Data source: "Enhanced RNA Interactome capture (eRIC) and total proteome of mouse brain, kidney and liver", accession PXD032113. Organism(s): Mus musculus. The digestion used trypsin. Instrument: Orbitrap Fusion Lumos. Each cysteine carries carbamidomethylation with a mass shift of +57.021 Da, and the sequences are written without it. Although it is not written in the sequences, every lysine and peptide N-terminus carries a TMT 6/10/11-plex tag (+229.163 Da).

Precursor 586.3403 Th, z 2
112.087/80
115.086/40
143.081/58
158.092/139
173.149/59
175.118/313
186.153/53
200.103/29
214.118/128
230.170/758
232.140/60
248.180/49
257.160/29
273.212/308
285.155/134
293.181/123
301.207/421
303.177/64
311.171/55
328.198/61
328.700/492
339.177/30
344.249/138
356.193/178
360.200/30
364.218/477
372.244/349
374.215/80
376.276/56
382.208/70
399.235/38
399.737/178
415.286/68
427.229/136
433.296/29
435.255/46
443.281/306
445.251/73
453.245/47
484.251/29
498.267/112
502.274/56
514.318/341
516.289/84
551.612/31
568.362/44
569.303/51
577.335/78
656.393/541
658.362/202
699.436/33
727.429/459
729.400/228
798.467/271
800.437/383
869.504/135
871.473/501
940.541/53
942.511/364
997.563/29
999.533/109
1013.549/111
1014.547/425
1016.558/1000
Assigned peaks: 175.118: y1 +R | 232.140: y2 +G | 303.177: y3 +A | 374.215: y4 +A | 445.251: y5 +A | 516.289: y6 +A | 658.362: y8 +AA | 729.400: y9 +A | 800.437: y10 +A | 871.473: y11 +A | 301.207: b1 +A | 372.244: b2 +A | 443.281: b3 +A | 514.318: b4 +A | 656.393: b6 +AA | 727.429: b7 +A | 798.467: b8 +A | 869.504: b9 +A | 940.541: b10 +A | 997.563: b11 +G | 158.092: y1-NH3 | 273.212: a1 | 344.249: a2 | 415.286: a3 | 699.436: a7 | 577.335: p-H2O^2+ | 115.086: internal-AA-CO | 143.081: internal-AA | 200.103: internal-AAG | 214.118: internal-AAA | 285.155: internal-AAAA | 112.087: imm(R-NH3) | 230.170: tag ion
Best candidate: AAAAAAAAAAGR [99%]
Formula: C46[13C]4H87N16[15N]O15
Share of listed intensity explained: 60%
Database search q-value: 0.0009
Source protein: Polypyrimidine tract-binding protein 2 (Ptbp2, Q91Z31)
Position in protein: 315-326